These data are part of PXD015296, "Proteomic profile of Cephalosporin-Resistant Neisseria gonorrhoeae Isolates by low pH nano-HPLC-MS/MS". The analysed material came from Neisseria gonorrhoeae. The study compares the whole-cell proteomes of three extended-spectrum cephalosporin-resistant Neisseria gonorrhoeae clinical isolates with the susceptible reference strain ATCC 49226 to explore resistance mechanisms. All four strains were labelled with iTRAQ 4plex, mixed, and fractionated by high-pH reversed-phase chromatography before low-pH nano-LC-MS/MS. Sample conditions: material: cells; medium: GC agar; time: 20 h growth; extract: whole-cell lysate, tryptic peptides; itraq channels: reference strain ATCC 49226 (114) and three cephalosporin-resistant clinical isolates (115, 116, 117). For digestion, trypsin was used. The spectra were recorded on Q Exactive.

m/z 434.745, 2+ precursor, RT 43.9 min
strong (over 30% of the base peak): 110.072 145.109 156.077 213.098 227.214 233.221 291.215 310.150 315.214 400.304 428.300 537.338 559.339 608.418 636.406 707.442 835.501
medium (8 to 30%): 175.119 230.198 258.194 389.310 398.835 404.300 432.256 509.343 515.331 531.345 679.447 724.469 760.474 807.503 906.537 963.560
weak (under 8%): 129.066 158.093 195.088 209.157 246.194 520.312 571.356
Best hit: (itraq4)-IGIMPGH
Chance of being right: 99%
Lower-ranked matches: n/a
Mods: an iTRAQ 4-plex tag on the N-terminus
Chemical formula: C36[13C]3H65N10[15N]O9S
Matched intensity: 44%
From protein: Succinate--CoA ligase [ADP-forming] subunit alpha (sucD, A0A6L2XK19)
Protein positions: 137-143
Species: Neisseria gonorrhoeae
Termini: one end was not made by the enzyme
Residues the ladder does not order: none
Fragment annotation: {"156.077": "y1+", "428.300": "b3+", "110.072": "H immonium", "400.304": "a3+", "310.150": "y3+", "559.339": "b4+", "145.109": "intact tag", "213.098": "y2+", "315.214": "b2+", "531.345": "a4+", "258.194": "b1+", "230.198": "a1+", "195.088": "y2-H2O+"}